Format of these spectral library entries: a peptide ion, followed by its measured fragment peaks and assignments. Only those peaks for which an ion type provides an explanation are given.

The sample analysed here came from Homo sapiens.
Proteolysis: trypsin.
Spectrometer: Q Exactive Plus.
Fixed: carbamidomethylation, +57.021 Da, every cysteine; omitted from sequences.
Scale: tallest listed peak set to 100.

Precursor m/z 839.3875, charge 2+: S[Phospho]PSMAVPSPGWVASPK
147.112	4	y1+
159.091	3	immonium W
167.081	5	b2-H3PO4+
244.165	4	y2+
254.113	10	b3-H3PO4+
265.057	12	b2+
272.106	3	SMA-H2O internal
290.116	3	SMA internal
334.079	16	b3-H2O+
341.158	3	PGW internal
402.233	3	y4+
456.191	32	b5-H3PO4+
501.300	4	y5+
555.260	33	b6-H3PO4+
624.311	6	PSPGWV internal
841.454	26	y8+
1025.540	100	y10+
Estimated probability: 99%

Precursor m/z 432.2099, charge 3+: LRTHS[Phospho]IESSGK
129.102	47	y1-H2O+
130.084	12	y1-NH3+
147.113	8	y1+
186.123	7	b3++
204.133	9	y2+
253.166	7	b2-NH3+
289.163	44	b5-H3PO4++
291.167	10	y3+
345.705	34	b6-H3PO4++
378.195	14	y4+
399.550	100	prec-H3PO4+++
410.223	23	b7-H3PO4++
489.228	14	y5-H2O+
507.236	15	y5+
508.300	13	b4+
577.316	18	b5-H3PO4+
Estimated probability: 85%
Next best: LRT[Phospho]HSIESSGK (15%)